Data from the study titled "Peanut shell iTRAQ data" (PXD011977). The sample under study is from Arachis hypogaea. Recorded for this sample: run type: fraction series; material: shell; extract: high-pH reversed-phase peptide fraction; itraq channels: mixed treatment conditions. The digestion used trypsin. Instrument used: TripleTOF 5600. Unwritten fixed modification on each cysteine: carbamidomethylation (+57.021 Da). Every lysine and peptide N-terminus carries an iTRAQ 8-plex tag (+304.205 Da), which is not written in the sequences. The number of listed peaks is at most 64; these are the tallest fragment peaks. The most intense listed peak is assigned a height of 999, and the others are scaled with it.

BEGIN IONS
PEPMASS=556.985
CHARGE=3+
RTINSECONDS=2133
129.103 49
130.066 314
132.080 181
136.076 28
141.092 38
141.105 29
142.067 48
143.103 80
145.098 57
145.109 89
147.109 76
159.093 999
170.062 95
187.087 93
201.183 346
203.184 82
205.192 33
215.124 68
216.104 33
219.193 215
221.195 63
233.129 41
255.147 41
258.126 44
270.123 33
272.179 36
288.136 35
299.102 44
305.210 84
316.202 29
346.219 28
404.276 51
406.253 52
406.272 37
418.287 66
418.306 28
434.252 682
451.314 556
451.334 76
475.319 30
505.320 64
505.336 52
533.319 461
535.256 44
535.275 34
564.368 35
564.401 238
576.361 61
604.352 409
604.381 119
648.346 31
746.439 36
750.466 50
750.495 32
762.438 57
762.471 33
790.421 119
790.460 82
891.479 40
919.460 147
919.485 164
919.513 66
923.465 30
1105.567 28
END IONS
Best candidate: EVAWEWLK
Confidence in the match: high, 99%
Chemical formula: C66[13C]14H121N17[15N]2O19; Calculated mass: 1667.9497 Da; Bond coverage: 6 of 7; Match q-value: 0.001; From protein: Aminopeptidase (Ahy_A07g033251, A0A445C8Y0); Protein positions: 807-814; Species: Arachis hypogaea; Measured neutral mass: 1667.933 Da
Ion assignments: immonium W 159.09, whole tag 305.21, a1 406.25, b1 434.25, y1 451.31, a2 505.34, b2 533.32, y2 564.40, a3 576.36, b3 604.35, y3 750.50, a5 891.48, b5 919.49, b6 1105.57